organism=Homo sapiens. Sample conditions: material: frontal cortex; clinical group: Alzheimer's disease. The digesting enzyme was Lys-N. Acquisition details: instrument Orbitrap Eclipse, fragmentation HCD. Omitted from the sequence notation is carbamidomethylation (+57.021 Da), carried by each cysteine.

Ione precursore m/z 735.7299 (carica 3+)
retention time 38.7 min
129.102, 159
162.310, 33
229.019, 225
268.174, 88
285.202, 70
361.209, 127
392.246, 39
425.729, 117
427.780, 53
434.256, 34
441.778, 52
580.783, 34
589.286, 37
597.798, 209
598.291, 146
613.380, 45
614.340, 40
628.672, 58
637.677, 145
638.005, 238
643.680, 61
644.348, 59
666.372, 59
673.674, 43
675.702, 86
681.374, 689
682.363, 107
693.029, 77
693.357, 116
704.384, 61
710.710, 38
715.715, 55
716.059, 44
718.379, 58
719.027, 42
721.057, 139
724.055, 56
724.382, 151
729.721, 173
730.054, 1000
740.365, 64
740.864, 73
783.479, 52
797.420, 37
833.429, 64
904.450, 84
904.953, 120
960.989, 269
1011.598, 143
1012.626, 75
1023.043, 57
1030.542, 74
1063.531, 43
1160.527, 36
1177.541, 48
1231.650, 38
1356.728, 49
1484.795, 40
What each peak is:
268.174: b2-NH3
285.202: b2
361.209: y5^2
392.246: b7^2
425.729: y6^2
441.778: b8^2
589.286: y9-NH3^2
597.798: y9^2
613.380: b5
693.029: y17^3
704.384: y5-NH3
729.721: precursor-H2O^3
730.054: precursor-NH3^3
740.365: y12^2
740.864: y12^2 iso1
783.479: b7
833.429: y6-NH3
904.450: y15^2
904.953: y15^2 iso1
960.989: y16^2
1011.598: b9
1030.542: y17-NH3^2
1063.531: y8-NH3
1177.541: y9-NH3
1484.795: b13
Best match: KRLSQIGVENTEENRRLY 99%
Modified residues: none
Molecular formula: C93H157N31O31
Monoisotopic mass: 2204.1662 Da
Cleavages seen: 10 of 17
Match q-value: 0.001
Protein match: Fructose-bisphosphate aldolase C (ALDOC, P09972)
Location: 42-59
Organism: Homo sapiens